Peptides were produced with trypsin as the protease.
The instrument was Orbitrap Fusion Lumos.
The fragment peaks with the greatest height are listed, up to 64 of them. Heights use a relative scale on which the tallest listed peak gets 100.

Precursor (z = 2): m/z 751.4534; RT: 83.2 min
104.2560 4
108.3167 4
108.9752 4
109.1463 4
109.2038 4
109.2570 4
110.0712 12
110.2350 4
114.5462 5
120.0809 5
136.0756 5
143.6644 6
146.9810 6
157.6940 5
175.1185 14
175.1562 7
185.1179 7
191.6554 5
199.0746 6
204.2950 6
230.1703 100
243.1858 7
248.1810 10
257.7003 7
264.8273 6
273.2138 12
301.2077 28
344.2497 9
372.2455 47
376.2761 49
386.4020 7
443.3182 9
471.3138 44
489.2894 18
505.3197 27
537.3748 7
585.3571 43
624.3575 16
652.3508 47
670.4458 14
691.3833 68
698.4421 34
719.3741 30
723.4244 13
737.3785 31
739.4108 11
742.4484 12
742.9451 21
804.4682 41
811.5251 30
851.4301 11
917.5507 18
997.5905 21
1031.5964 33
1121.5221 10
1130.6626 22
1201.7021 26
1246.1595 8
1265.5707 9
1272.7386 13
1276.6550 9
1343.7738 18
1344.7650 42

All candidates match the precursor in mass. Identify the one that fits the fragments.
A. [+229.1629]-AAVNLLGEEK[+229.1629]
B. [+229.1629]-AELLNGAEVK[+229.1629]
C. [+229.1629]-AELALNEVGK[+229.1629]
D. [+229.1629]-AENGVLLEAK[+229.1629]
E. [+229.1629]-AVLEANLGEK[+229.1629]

Chosen: A ([+229.1629]-AAVNLLGEEK[+229.1629]). Matched b and y ions per candidate: 15 for A, 3 for B, 3 for C, 3 for D and 5 for E.

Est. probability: 0.99
Explained peaks:
intact tag 230.1703
a1 273.2138
b1 301.2077
a2 344.2497
b2 372.2455
y1 376.2761
a3 443.3182
b3 471.3138
y2 505.3197
b4 585.3571
a5 670.4458
y4 691.3833
b5 698.4421
parent-H2O(2+) 742.4484
parent-NH3(2+) 742.9451
y5 804.4682
b6 811.5251
y6 917.5507
b8 997.5905
y7 1031.5964
y8 1130.6626
y9 1201.7021